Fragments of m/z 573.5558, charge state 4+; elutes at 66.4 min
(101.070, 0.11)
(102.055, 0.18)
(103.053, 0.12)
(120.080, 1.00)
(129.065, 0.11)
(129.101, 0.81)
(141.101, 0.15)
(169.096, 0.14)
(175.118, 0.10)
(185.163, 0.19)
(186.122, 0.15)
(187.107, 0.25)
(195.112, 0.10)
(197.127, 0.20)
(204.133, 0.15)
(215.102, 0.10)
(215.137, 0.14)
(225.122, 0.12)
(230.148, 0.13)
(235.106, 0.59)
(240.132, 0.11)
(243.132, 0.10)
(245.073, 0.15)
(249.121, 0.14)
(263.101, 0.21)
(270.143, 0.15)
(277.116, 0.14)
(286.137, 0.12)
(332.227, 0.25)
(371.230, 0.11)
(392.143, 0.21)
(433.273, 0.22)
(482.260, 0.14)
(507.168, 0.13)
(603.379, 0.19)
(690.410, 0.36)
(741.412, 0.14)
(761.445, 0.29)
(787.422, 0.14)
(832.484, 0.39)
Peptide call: LKELEQIDFEDVAASGLTKK(cam) (long shot, 20%); LKELEQIDFEDVAASGLTK(cam)K (long shot, 20%); other (toss-up, 60%)
Same sequence; the site is what is uncertain.
Precursor neutral mass: 2290.194 Da
Marked peaks (top candidate):
101.070 imm. Q
102.055 imm. E
120.080 imm. F
186.122 y1-H2O
187.107 y1-NH3
204.133 y1
286.137 internal DVA
332.227 y2
371.230 b3
392.143 internal DFE
433.273 y3
507.168 internal DFED
603.379 y5
690.410 y6
741.412 b6
761.445 y7
832.484 y8

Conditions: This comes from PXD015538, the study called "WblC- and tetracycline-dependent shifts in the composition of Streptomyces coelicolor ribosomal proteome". Origin (species): Streptomyces coelicolor A3(2). The study tests whether the antibiotic-responsive transcription factor WblC (WhiB7) changes the protein composition of ribosomes during tetracycline stress in Streptomyces coelicolor. 70S ribosome fractions from untreated wild type, tetracycline-treated wild type and tetracycline-treated ΔwblC cells were compared by label-free quantitative proteomics. Conditions of this sample: strain: A3(2); material: 70S ribosome fraction; genotype: wblC deletion mutant; treatment: tetracycline; dose: 0.25 µg/ml; time: 2 h. Digestion of the proteins employed trypsin. Instrument: Q Exactive; fragmentation: HCD.